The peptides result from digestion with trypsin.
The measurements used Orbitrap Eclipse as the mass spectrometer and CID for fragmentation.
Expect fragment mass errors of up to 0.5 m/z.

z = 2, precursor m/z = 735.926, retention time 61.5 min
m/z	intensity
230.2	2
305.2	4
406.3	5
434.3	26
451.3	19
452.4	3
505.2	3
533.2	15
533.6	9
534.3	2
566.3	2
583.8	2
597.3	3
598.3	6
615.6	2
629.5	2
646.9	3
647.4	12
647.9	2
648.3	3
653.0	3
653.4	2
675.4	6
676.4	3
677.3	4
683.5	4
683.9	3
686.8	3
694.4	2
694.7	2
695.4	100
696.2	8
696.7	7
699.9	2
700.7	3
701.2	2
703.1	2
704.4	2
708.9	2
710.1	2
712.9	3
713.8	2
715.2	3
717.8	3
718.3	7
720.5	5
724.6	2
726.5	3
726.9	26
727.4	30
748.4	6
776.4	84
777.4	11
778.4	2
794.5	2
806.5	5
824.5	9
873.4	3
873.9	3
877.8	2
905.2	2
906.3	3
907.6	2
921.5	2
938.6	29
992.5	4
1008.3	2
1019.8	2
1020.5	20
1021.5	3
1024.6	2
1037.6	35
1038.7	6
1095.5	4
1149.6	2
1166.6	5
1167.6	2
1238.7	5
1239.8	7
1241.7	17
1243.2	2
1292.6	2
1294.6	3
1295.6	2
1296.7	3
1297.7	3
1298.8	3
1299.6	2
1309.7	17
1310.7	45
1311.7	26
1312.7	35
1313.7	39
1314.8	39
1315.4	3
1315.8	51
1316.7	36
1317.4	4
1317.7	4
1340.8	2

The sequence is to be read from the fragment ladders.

From precursor m/z 735.926 and charge 2+, the neutral mass comes to 1469.837 Da.

For the y series, read from the C-terminus and start from water plus a proton (19.018):
y1 451.3: +432.3 = K(+304.21)
y2 598.3: +147.0 = F
y3 695.4: +97.1 = P
y4 824.5: +129.1 = E
y5 938.6: +114.1 = N
y6 1037.6: +99.0 = V
From the last y ion up to MH+: 433.2 = E with the terminal +304.21

From a start of one proton (1.007), the b ions read from the N-terminal end:
b1 434.3: +433.3 = E with the terminal +304.21
b2 533.2: +98.9 = V
b3 647.4: +114.2 = N
b4 776.4: +129.0 = E
b5 873.4: +97.0 = P
b6 1020.5: +147.1 = F
Last b ion to MH+ minus water: 432.3 = K(+304.21)

Record: peptide [TMTpro]-EVNEPFK[TMTpro], matched; mass 1469.838 Da, calculated.

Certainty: 99%
Peak annotations:
- a1, 406.3
- b1, 434.3
- y1, 451.3
- y1 isotope, 452.4
- a2, 505.2
- b2, 533.2
- y2, 598.3
- b3, 647.4
- y3, 695.4
- precursor-H2O 2+, 726.9
- b4, 776.4
- b4 isotope, 777.4
- y4-H2O, 806.5
- y4, 824.5
- b5, 873.4
- y5, 938.6
- a6, 992.5
- b6, 1020.5
- b6 isotope, 1021.5
- y6, 1037.6
- y6 isotope, 1038.7